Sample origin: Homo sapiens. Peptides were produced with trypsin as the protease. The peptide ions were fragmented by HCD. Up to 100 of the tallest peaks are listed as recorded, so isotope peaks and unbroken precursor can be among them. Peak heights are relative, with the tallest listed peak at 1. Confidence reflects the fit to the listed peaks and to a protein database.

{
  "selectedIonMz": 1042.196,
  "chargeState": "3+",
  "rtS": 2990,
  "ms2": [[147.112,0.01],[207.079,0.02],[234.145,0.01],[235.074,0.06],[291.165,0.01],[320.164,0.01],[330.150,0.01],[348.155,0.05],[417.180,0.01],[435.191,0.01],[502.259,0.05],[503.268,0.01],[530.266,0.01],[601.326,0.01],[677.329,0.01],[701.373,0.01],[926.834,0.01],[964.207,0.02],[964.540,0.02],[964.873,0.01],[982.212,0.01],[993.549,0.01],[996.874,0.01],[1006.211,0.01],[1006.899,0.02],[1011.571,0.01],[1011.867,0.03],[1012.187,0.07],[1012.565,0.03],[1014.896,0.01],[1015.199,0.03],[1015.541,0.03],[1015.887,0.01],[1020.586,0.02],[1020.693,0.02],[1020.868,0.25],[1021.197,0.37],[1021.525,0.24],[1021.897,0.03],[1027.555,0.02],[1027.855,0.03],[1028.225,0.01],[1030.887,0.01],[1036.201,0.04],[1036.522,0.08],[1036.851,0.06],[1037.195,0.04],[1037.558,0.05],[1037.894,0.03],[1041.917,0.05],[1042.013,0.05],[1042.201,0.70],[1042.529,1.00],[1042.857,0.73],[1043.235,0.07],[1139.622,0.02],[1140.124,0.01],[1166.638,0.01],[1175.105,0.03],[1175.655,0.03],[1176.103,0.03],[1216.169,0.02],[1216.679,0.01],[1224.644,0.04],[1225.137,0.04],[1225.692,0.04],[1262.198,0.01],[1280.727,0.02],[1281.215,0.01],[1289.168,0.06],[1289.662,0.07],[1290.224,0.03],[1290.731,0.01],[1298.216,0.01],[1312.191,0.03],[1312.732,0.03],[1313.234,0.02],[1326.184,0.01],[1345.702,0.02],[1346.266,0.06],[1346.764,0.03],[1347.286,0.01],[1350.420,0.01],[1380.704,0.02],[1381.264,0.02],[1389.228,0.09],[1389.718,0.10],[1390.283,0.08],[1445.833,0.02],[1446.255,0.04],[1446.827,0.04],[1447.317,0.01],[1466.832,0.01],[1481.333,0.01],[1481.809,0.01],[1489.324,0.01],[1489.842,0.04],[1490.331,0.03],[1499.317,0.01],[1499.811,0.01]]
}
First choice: M[+15.9949]SLSLEVATYRTLLEAENSRLQTPGGGSK - 0.99
Modified residues: oxidation on M1
Calculated mass: 3123.5870 Da
Share of listed intensity explained: 73%
From protein: Nestin (NES, P48681)
Organism: Homo sapiens
Measured neutral mass: 3123.566 Da
Order not shown by the fragments: M1-S2, A8-E17, N18-T23, P24-G25
Labelled peaks: 147.112 y1, 207.079 a2, 234.145 y2, 235.074 b2, 291.165 y3, 320.164 a3, 330.150 b3-H2O, 348.155 b3, 417.180 b4-H2O, 435.191 b4, 502.259 y6, 503.268 y6 iso1, 530.266 b5-H2O, 601.326 y12 2+, 677.329 b6, 1020.868 prec-CH4SO 3+, 1021.197 prec-CH4SO 3+ iso1, 1021.525 prec-CH4SO 3+ iso2, 1036.201 prec-H2O 3+, 1036.522 prec-NH3 3+, 1036.851 prec-NH3 3+ iso1, 1042.201 prec 3+, 1042.529 prec 3+ iso1, 1042.857 prec 3+ iso2, 1175.105 y22 2+, 1224.644 y23 2+, 1225.137 y23 2+ iso1, 1289.168 y24 2+, 1289.662 y24 2+ iso1, 1312.191 b23 2+, 1345.702 y25 2+, 1380.704 b25-NH3 2+, 1389.228 b25 2+, 1446.255 b27 2+